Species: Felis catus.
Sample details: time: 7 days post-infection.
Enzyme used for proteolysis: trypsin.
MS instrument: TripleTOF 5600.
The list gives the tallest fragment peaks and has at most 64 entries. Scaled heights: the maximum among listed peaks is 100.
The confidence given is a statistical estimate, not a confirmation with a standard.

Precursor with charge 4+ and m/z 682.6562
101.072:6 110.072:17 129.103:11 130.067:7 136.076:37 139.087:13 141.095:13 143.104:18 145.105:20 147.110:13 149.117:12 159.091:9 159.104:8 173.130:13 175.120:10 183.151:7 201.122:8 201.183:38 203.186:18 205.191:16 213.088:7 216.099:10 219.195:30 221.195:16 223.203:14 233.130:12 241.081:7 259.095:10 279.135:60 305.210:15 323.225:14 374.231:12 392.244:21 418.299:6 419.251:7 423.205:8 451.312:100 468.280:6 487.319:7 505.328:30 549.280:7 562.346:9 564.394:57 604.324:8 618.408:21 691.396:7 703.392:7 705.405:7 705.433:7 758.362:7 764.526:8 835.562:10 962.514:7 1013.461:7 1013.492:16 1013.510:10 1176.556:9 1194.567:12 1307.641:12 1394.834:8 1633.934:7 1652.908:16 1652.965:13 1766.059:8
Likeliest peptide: [iTRAQ8plex]-GELTQEEK[iTRAQ8plex]ELLEVIGK[iTRAQ8plex] (low, 45%)
Peaks accounted for: cleaved tag 305.210, y1 451.312, b4 705.405, b6 962.514, b9 1652.908, y10 1766.059